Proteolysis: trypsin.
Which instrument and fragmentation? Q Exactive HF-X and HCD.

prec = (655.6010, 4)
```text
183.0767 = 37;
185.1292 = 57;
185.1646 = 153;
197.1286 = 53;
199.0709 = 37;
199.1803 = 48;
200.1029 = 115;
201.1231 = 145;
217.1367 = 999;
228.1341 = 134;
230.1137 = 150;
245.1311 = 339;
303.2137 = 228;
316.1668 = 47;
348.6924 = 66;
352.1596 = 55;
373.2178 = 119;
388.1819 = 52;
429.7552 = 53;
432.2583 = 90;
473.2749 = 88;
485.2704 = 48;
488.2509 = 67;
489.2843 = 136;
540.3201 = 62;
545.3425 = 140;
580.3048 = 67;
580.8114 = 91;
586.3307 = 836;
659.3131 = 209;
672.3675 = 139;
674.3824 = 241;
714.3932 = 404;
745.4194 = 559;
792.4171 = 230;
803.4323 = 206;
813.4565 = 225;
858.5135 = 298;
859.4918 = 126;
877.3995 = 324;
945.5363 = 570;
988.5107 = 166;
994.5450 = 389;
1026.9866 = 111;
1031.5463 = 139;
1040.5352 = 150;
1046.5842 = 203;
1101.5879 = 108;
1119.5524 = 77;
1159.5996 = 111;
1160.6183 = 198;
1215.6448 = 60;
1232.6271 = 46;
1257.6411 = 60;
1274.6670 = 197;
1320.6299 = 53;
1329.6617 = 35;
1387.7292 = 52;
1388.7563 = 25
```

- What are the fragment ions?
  {"y2": 303.2137, "y3": 432.2583, "y4": 545.3425, "y5": 674.3824, "y6": 745.4194, "y6 2+": 373.2178, "y7": 858.5135, "y7 2+": 429.7552, "y8": 945.5363, "y8 2+": 473.2749, "y9": 1046.5842, "y10": 1160.6183, "y10 2+": 580.8114, "y11": 1274.6670, "y12": 1387.7292, "y17 2+": 994.5450, "y21 3+": 792.4171, "b2": 245.1311, "b3": 316.1668, "b10": 1119.5524, "b11": 1232.6271, "y11-NH3": 1257.6411, "a2": 217.1367, "int. LA": 185.1292, "int. SL": 201.1231, "int. IN": 228.1341, "int. TQ": 230.1137, "int. ASTQ": 388.1819, "int. PFKD": 488.2509}

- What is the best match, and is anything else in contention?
  LMASTQPFKDIINNTSLAELEKR [firm, 99%]

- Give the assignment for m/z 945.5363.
  m/z 945.5363 represents y8, namely the last 8 residues (SLAELEKR), charge 1+.

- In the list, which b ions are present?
  b2, b3, b10 and b11.

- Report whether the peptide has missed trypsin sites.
  After K9 and K22; 2 in total.

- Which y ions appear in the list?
  y2, y3, y4, y5, y6, y7, y8, y9, y10, y11, y12, y17 and y21.